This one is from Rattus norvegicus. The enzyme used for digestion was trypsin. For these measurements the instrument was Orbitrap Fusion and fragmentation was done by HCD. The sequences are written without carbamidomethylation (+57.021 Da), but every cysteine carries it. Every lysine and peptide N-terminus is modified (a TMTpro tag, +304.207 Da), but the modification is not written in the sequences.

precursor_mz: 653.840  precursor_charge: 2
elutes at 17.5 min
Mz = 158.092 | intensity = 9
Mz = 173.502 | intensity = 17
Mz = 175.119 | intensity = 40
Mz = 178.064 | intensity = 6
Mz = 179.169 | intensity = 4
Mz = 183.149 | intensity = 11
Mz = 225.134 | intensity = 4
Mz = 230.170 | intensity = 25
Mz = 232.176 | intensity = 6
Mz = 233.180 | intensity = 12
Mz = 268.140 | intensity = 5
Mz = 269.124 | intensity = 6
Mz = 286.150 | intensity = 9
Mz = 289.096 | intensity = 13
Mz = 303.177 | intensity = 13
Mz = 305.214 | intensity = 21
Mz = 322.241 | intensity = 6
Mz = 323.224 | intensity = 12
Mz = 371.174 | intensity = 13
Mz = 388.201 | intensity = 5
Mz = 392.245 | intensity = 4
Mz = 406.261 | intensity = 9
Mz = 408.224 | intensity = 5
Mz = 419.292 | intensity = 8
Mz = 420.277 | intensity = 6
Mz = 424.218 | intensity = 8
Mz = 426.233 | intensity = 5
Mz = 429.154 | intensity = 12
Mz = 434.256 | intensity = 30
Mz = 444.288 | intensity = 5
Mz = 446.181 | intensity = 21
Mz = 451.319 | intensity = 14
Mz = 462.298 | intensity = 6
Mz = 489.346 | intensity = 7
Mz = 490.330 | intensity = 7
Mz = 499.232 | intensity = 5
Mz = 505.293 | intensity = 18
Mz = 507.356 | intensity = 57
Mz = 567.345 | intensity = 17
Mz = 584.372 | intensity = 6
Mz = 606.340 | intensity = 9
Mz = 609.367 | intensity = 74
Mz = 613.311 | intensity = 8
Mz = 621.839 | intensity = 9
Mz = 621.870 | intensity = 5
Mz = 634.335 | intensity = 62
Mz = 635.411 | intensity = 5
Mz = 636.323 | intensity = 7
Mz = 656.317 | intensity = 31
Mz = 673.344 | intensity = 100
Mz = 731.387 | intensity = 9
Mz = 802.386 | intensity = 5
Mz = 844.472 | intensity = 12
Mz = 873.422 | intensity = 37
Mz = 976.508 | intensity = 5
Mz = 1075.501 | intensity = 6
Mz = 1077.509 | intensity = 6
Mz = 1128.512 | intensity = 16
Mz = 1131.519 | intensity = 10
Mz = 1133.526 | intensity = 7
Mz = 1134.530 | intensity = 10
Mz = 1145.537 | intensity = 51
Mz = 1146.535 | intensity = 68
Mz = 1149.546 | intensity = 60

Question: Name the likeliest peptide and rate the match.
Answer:
1. EAEPLCQR (prob. 99%)

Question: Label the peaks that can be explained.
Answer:
158.092  y1-NH3
175.119  y1
286.150  y2-NH3
303.177  y2
305.214  intact tag
371.174  internal PLC
406.261  a1
434.256  b1
446.181  y3-NH3
499.232  internal PLCQ
505.293  b2
606.340  a3
634.335  b3
656.317  y5-NH3
673.344  y5
731.387  b4
802.386  y6
844.472  b5
873.422  y7

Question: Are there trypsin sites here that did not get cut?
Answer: Missed sites: 0.

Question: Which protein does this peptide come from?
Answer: Kinesin light chain 3 (Klc3, Q68G30), residues 309 to 316; number of other genes with the same peptide: 1.

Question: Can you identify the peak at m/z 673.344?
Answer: The m/z 673.344 peak is y5, meaning the last 5 residues (PLCQR), charge 1+.